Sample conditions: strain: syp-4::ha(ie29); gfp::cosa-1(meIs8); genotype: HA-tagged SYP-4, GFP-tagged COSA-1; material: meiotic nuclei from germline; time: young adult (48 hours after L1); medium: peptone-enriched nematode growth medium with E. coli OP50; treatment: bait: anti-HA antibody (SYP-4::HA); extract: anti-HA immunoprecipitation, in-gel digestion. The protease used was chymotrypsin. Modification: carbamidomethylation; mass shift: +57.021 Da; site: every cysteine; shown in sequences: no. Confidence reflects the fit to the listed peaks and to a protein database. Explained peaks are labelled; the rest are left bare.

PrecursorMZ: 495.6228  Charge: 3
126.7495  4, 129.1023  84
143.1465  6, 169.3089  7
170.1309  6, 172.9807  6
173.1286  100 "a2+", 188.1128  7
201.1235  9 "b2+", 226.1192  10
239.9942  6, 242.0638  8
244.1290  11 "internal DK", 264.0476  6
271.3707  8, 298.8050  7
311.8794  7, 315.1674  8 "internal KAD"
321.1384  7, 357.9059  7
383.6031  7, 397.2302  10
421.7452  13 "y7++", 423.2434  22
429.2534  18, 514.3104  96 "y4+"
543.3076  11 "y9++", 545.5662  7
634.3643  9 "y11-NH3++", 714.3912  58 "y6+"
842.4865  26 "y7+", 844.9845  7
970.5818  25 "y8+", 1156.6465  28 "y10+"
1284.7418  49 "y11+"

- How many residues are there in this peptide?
  Peptide length = 13 residues.

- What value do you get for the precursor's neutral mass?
  Evaluating 3 × (m/z − 1.00728) gives 1483.847 Da.

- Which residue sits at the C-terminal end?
  Arginine, R.

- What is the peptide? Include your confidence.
  SIKADKKAEPKNR
Probability: 99%

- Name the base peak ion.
  The m/z 173.1286 peak is a2+, meaning the first 2 residues (SI), charge 1+, minus CO.

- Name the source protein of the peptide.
  NADH-cytochrome b5 reductase (hpo-19, O16521), residues 166 to 178.